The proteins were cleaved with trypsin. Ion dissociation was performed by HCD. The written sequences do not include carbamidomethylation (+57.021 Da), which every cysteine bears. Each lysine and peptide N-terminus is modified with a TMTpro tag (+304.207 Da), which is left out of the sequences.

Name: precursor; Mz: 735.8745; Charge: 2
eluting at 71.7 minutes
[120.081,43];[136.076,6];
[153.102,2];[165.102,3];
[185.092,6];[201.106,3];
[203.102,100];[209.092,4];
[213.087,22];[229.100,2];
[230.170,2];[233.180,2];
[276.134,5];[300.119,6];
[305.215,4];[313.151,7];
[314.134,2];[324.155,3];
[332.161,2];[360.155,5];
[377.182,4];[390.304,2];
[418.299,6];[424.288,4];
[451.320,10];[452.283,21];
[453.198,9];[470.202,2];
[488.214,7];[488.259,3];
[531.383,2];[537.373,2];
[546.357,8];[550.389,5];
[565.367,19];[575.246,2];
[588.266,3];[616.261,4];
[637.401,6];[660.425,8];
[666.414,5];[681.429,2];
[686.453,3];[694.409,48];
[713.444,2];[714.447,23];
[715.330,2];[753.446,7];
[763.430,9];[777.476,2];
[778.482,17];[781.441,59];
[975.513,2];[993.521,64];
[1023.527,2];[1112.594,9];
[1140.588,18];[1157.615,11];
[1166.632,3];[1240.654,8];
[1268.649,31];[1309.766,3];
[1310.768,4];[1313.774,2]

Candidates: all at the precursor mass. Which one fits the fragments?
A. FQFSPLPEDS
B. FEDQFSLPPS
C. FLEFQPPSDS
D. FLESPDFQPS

It's D: FLESPDFQPS. Compare the matched b and y ions: 1 for A, 3 for B, 3 for C and 8 for D.

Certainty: secure
What each peak is:
203.102	y2 +PS
452.283	b1 +F
565.367	b2 +L
694.409	b3 +E
781.441	b4 +S
993.521	b6 +PD
1140.588	b7 +F
1268.649	b8 +Q
185.092	y2-H2O
313.151	y3-H2O
314.134	y3-NH3
575.246	y5-H2O
763.430	b4-H2O
975.513	b6-H2O
424.288	a1
537.373	a2
666.414	a3
753.446	a4
1112.594	a7
1240.654	a8
213.087	int. PD
276.134	int. FQ
300.119	int. SPD
360.155	int. PDF
488.214	int. PDFQ
120.081	imm(F)
305.215	whole tag